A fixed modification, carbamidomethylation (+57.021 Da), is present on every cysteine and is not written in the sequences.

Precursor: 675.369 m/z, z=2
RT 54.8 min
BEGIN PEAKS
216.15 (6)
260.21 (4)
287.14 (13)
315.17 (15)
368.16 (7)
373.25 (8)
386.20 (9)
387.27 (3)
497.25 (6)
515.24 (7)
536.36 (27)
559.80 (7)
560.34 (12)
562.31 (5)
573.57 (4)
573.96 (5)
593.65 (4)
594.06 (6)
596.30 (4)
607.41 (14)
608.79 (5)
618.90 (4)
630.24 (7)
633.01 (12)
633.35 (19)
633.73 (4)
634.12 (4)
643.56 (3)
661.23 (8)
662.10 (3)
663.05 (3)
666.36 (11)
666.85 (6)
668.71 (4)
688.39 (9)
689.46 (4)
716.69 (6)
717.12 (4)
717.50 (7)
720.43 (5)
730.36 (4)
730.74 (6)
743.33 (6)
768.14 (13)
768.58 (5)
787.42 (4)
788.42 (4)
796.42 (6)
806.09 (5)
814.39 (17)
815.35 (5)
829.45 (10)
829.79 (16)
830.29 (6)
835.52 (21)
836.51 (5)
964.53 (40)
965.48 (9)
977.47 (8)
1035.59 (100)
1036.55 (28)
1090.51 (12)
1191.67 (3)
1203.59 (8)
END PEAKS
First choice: TGGVAEDIAYILK - high, 99%
Calculated monoisotopic mass: 1348.7238 Da
Explained intensity: 66%
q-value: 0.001
Matched peaks:
| m/z | ion |
|---|---|
| 216.15 | b(3) |
| 260.21 | y(2) |
| 287.14 | a(4) |
| 315.17 | b(4) |
| 368.16 | b(5)-H2O |
| 373.25 | y(3) |
| 386.20 | b(5) |
| 387.27 | b(5) M+1 |
| 497.25 | b(6)-H2O |
| 515.24 | b(6) |
| 536.36 | y(4) |
| 596.30 | y(11)^2 |
| 607.41 | y(5) |
| 630.24 | b(7) |
| 666.36 | precursor-H2O^2 |
| 720.43 | y(6) |
| 743.33 | b(8) |
| 796.42 | b(9)-H2O |
| 814.39 | b(9) |
| 815.35 | b(9) M+1 |
| 835.52 | y(7) |
| 836.51 | y(7) M+1 |
| 964.53 | y(8) |
| 965.48 | y(8) M+1 |
| 977.47 | b(10) |
| 1035.59 | y(9) |
| 1036.55 | y(9) M+1 |
| 1090.51 | b(11) |
| 1191.67 | y(11) |
| 1203.59 | b(12) |

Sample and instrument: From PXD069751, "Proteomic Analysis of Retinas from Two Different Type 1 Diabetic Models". The sample is from Mus musculus. Experimental condition: material: retina. Proteins were digested with trypsin. For these measurements the instrument was Orbitrap Eclipse and fragmentation was done by CID. Low-resolution MS/MS; allow 0.5 m/z on fragment masses.